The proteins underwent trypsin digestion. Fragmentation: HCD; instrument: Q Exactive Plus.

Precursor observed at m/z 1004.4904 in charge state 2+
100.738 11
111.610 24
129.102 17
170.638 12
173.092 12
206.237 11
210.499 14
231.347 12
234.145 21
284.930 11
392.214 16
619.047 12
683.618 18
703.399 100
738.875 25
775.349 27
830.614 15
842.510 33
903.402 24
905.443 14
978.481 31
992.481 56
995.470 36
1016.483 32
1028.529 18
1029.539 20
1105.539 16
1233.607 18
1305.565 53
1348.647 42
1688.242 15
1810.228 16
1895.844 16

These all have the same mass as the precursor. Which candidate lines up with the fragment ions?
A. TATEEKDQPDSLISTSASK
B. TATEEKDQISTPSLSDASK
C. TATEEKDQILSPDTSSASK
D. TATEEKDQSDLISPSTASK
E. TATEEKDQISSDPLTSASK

Candidate E. Matching b and y ions: 7 for A, 9 for B, 9 for C, 6 for D and 12 for E.

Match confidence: confident
Assignments:
m/z 129.102: y1-H2O+
m/z 173.092: b2+
m/z 234.145: y2+
m/z 392.214: y4+
m/z 703.399: y7+
m/z 738.875: y14++
m/z 775.349: b7+
m/z 903.402: b8+
m/z 905.443: y9+
m/z 992.481: y10+
m/z 995.470: p-H2O++
m/z 1016.483: b9+
m/z 1233.607: y12+
m/z 1305.565: b12+
m/z 1348.647: y13+